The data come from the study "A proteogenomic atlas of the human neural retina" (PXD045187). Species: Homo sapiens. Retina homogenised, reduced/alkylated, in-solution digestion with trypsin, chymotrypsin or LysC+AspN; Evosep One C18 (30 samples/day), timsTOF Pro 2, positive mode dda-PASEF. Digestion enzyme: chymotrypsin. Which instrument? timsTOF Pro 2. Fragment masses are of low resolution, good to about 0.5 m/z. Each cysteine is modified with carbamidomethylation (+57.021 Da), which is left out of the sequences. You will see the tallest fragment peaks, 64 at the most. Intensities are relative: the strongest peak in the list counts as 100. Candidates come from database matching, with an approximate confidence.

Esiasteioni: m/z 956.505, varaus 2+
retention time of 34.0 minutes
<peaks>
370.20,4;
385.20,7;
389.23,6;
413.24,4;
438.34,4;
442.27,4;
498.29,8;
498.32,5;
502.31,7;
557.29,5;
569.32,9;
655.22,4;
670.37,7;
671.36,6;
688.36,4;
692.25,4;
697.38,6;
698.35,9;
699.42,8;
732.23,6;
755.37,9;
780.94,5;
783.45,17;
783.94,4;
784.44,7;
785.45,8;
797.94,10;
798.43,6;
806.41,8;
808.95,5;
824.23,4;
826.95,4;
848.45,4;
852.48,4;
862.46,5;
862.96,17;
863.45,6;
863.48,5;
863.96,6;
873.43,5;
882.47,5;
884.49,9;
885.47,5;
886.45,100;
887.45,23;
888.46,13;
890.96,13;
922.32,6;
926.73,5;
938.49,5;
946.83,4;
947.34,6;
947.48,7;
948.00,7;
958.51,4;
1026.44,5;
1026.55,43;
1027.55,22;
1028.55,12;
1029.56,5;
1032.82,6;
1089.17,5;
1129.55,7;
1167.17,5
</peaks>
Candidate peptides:
1. ANKQDLLTAAPASEIAEGL [99%]
PTMs: none
Formula: C82H138N22O30
Calculated mass: 1910.9949 Da
Backbone bonds with an ion: 10 of 18
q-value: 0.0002
From protein: ADP-ribosylation factor-like protein 3 (ARL3, P36405)
Protein's organism: Homo sapiens
Residues whose order the peaks leave open: A1-Q4, P11-E14, E17-G18
Peaks accounted for:
<peaks>
370.20,4 <?>;
385.20,7 <?>;
389.23,6 <y4>;
413.24,4 <?>;
438.34,4 <?>;
442.27,4 <b4>;
498.29,8 <?>;
498.32,5 <?>;
502.31,7 <y5>;
557.29,5 <b5>;
569.32,9 <?>;
655.22,4 <?>;
670.37,7 <b6>;
671.36,6 <?>;
688.36,4 <?>;
692.25,4 <?>;
697.38,6 <?>;
698.35,9 <?>;
699.42,8 <?>;
732.23,6 <?>;
755.37,9 <a7>;
780.94,5 <?>;
783.45,17 <b7>;
783.94,4 <?>;
784.44,7 <?>;
785.45,8 <?>;
797.94,10 <b16²⁺>;
798.43,6 <?>;
806.41,8 <?>;
808.95,5 <?>;
824.23,4 <?>;
826.95,4 <?>;
848.45,4 <?>;
852.48,4 <?>;
862.46,5 <?>;
862.96,17 <?>;
863.45,6 <?>;
863.48,5 <?>;
863.96,6 <?>;
873.43,5 <?>;
882.47,5 <?>;
884.49,9 <b8>;
885.47,5 <b8 iso1>;
886.45,100 <y9>;
887.45,23 <y9 iso1>;
888.46,13 <?>;
890.96,13 <b18²⁺>;
922.32,6 <?>;
926.73,5 <?>;
938.49,5 <b9-NH3>;
946.83,4 <?>;
947.34,6 <?>;
947.48,7 <?>;
948.00,7 <?>;
958.51,4 <?>;
1026.44,5 <?>;
1026.55,43 <b10>;
1027.55,22 <b10 iso1>;
1028.55,12 <y11>;
1029.56,5 <y11 iso1>;
1032.82,6 <?>;
1089.17,5 <?>;
1129.55,7 <y12>;
1167.17,5 <?>
</peaks>